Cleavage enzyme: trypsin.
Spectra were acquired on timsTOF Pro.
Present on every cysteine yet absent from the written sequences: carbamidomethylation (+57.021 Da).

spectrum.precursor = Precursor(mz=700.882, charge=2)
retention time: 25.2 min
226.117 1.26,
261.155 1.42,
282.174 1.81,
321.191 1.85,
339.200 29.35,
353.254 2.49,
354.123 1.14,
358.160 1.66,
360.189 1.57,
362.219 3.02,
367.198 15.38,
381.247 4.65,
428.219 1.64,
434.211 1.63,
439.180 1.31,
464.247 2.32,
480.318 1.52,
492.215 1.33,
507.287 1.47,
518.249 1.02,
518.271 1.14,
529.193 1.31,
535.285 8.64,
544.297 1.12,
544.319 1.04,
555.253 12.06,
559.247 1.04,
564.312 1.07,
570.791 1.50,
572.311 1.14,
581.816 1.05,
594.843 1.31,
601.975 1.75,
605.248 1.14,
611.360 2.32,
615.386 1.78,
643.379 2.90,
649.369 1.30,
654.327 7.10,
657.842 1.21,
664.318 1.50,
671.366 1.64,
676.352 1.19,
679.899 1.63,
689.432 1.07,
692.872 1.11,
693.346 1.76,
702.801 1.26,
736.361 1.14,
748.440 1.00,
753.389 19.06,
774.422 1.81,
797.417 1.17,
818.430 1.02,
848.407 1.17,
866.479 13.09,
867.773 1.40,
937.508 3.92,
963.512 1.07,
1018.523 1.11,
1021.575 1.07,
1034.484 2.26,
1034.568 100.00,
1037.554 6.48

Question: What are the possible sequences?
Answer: [-17.0265]-QVGVPAIVVYMNK, 0.99

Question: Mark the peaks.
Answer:
| m/z | ion |
|---|---|
| 261.155 | y2 |
| 555.253 | y4 |
| 654.327 | y5 |
| 753.389 | y6 |
| 866.479 | y7 |
| 937.508 | y8 |
| 1034.568 | y9 |
| 367.198 | b4 |
| 464.247 | b5 |
| 535.285 | b6 |
| 736.361 | y6-NH3 |
| 339.200 | a4 |
| 507.287 | a6 |
| 381.247 | int VPAI |
| 480.318 | int PAIVV |
| 643.379 | int PAIVVY |

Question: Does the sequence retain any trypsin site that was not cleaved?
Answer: Zero.